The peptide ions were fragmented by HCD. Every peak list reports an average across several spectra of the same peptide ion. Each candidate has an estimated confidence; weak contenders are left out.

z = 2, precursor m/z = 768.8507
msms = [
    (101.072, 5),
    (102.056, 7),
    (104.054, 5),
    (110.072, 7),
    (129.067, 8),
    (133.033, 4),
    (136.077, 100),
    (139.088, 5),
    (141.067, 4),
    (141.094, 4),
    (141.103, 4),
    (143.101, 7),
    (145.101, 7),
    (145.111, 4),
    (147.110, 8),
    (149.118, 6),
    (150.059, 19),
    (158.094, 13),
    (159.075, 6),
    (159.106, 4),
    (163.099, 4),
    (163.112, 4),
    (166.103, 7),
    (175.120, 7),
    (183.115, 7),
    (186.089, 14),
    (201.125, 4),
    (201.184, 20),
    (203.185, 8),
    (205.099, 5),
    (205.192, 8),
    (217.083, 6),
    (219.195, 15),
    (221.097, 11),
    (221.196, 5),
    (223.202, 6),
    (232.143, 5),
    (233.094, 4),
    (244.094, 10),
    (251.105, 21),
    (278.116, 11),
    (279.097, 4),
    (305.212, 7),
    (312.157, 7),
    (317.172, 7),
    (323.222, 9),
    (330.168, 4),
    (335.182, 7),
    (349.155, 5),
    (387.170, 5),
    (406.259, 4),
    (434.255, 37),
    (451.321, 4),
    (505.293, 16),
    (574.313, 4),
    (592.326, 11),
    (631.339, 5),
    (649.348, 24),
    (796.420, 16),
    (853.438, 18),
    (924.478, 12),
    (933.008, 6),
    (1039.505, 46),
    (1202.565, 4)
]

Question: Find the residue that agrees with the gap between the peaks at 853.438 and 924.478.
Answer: The gap amounts to 71.040; the matching residue is alanine (A) at residue mass 71.037.

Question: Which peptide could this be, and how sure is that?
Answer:
  [iTRAQ8plex]-EASGFGADYNAM (confident, 99%)

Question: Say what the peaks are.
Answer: 150.059 = y(1)+, 221.097 = y(2)+, 434.255 = b(1)+, 505.293 = b(2)+, 592.326 = b(3)+, 649.348 = b(4)+, 796.420 = b(5)+, 853.438 = b(6)+, 924.478 = b(7)+, 1039.505 = b(8)+, 1202.565 = b(9)+, 574.313 = b(3)-H2O+, 631.339 = b(4)-H2O+, 406.259 = a(1)+, 101.072 = int(GA-CO), 129.067 = int(GA), 141.067 = int(AS-H2O), 158.094 = int(NA-CO), 159.075 = int(AS), 186.089 = int(NA), 205.099 = int(GF), 244.094 = int(GAD), 251.105 = int(DY-CO), 278.116 = int(YN), 279.097 = int(DY), 349.155 = int(YNA), 102.056 = imm E, 104.054 = imm M, 136.077 = imm Y, 305.212 = whole tag